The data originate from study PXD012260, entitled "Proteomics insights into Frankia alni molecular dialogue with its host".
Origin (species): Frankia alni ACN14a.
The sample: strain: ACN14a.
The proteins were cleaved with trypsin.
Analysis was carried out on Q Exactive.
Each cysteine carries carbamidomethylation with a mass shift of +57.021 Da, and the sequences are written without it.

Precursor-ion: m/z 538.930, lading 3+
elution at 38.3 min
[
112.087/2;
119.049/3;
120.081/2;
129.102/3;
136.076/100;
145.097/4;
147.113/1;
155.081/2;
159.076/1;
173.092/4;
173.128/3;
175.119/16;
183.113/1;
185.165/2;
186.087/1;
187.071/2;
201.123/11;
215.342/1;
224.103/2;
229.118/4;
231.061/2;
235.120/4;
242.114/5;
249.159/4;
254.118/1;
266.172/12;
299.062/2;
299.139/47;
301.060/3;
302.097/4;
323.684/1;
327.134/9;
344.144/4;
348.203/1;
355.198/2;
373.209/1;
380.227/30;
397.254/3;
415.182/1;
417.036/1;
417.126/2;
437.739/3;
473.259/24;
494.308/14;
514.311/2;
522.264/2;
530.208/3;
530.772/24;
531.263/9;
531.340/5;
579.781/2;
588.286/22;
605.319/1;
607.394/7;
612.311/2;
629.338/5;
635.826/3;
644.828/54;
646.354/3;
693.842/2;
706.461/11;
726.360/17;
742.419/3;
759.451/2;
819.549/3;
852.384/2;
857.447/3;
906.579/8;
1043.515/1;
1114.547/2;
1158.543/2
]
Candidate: YYLDDADIDTVRR (secure)
PTMs: none
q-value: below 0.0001
Protein: Multifunctional fusion protein (glyQS, Q0RP65)
Position in protein: 200-212
Precursor neutral mass: 1613.768 Da
Explained peaks: Imm-Y 136.076, y11^2 644.828, a2 299.139, y6^2 380.227, y9^2 530.772, y8^2 473.259, y10^2 588.286, y12^2 726.360, y1 175.119, y4^2 266.172, int TV 201.123, b2 327.134, y5-NH3 629.338, y4 531.340, int LDD 344.144, int LD 229.118, int DDA 302.097, int TV-CO 173.128, y11-H2O^2 635.826, y7^2 437.739, y7-NH3 857.447, y6-NH3 742.419, Imm-R-NH3 112.087, int DDAD 417.126, y10-NH3 1158.543, int DD 231.061, y4-NH3 514.311, y6 759.451, int DA 187.071, y9-NH3^2 522.264, int LDDA 415.182, y5^2 323.684, y9-NH3 1043.515, int TV-H2O 183.113, int DA-CO 159.076
Looks chimeric with: ATSLVLPHLK (2+, m/z 539.83): y1 147.113, b2 173.092, b4 373.209, y3 397.254, y4 494.308, y5 607.394, y6 706.461, y7 819.549, y8 906.579